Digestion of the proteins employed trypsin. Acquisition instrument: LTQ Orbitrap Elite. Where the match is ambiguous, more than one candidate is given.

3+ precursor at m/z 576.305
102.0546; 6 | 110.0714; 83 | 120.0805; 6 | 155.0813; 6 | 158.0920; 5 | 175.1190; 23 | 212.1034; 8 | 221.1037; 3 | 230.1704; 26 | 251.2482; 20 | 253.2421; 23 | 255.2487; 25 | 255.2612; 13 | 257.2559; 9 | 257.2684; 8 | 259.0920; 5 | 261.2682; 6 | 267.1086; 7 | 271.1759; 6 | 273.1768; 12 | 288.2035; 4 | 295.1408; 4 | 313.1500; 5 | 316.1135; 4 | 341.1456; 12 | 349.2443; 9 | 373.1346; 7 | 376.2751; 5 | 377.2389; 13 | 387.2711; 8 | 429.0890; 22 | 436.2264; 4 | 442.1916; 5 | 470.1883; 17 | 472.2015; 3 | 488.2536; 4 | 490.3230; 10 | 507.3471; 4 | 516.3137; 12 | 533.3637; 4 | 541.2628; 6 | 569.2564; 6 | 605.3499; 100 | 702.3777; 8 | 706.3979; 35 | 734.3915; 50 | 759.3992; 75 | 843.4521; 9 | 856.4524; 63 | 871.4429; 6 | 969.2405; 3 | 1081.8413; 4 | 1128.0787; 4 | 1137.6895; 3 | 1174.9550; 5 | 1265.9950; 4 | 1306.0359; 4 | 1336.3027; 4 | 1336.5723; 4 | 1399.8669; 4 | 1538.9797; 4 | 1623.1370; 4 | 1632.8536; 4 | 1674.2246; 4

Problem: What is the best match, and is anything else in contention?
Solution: [+229.1629]-FLDEHPGGEEVLR - 0.99

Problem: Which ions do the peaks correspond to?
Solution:
  102.0546 immonium E
  110.0714 immonium H
  120.0805 immonium F
  155.0813 internal-PG
  158.0920 y(1)-NH3
  175.1190 y(1)
  212.1034 internal-PGG
  230.1704 intact tag
  259.0920 internal-EE
  267.1086 internal-EH
  271.1759 y(2)-NH3
  288.2035 y(2)
  316.1135 internal-GEE
  341.1456 internal-PGGE
  349.2443 a(1)
  373.1346 internal-GGEE
  377.2389 b(1)
  387.2711 y(3)
  436.2264 b(5)++
  470.1883 internal-PGGEE
  488.2536 y(9)-H2O++
  490.3230 b(2)
  516.3137 y(4)
  569.2564 internal-PGGEEV
  605.3499 b(3)
  702.3777 y(6)
  706.3979 a(4)
  734.3915 b(4)
  759.3992 y(7)
  843.4521 a(5)
  856.4524 y(8)
  871.4429 b(5)